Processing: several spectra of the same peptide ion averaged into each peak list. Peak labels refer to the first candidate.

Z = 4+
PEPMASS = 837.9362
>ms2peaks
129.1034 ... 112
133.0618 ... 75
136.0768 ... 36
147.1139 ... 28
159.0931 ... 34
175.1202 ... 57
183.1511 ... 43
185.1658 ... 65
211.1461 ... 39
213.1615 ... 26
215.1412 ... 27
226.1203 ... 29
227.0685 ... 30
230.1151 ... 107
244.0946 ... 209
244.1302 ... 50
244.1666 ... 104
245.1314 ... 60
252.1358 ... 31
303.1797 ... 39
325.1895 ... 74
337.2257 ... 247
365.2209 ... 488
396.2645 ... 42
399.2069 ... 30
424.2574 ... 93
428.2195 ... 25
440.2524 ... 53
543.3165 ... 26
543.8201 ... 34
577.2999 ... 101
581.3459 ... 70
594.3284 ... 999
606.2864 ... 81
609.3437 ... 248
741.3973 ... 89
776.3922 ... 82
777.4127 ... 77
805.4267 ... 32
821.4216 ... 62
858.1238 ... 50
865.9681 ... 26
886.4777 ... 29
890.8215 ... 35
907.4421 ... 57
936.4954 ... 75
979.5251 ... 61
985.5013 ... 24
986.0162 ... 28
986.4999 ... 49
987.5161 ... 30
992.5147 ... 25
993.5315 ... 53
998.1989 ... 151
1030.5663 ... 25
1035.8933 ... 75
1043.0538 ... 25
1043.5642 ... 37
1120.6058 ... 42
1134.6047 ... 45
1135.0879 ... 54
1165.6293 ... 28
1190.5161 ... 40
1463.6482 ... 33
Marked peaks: y1 175.1202; b2-NH3 227.0685; b2 244.0946; y3 303.1797; y6 606.2864; y8 776.3922; y17^2+ 865.9681; y25^3+ 890.8215; y9 907.4421; b16^2+ 936.4954; y28^3+ 998.1989; y29^3+ 1035.8933
Leading candidate: DQIGQHVFTAHRLDRPTSGVLLMGLSSEAGR
Confidence: highly likely, 90%
Competing matches: none in contention
Mods: none
Theoretical neutral mass: 3347.7157 Da
Explained intensity: 17%
From protein: tRNA pseudouridine synthase C (truC, P0AA41)
Position in protein: 41-71
Taxon: Escherichia coli

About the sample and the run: Sample organism: Escherichia coli. Fragmented using HCD.